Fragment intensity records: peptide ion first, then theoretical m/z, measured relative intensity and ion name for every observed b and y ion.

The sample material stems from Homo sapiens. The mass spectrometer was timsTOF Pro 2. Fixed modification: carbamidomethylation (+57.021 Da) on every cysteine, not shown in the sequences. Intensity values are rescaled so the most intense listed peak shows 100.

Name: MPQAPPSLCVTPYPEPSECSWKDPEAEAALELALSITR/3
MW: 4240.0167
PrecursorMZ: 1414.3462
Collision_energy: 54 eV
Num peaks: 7
428.196 71 b4+
660.404 28 y6+
822.418 34 b8+
902.531 60 y8+
1238.605 100 y22++
1287.131 54 y23++
1530.237 42 y27++

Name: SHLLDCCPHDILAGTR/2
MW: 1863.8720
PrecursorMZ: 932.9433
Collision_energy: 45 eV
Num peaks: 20
333.188 40 y3+
338.182 100 b3+
404.225 49 y4+
451.266 93 b4+
517.309 34 y5+
566.293 60 b5+
630.393 76 y6+
726.324 65 b6+
745.420 54 y7+
882.479 31 y8+
886.355 55 b7+
979.532 65 y9+
1139.563 98 y10+
1235.493 43 b10+
1299.593 59 y11+
1414.620 15 y12+
1461.661 38 b12+
1527.704 22 y13+
1532.698 32 b13+
1589.720 88 b14+

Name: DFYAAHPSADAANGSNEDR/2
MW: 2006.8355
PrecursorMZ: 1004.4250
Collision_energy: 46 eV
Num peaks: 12
290.146 100 y2+
426.166 55 b3+
497.203 34 b4+
568.240 45 b5+
677.285 82 y6+
705.299 39 b6+
802.352 75 b7+
933.402 72 y9+
1048.429 56 y10+
1075.448 80 b10+
1206.498 36 y12+
1303.551 72 y13+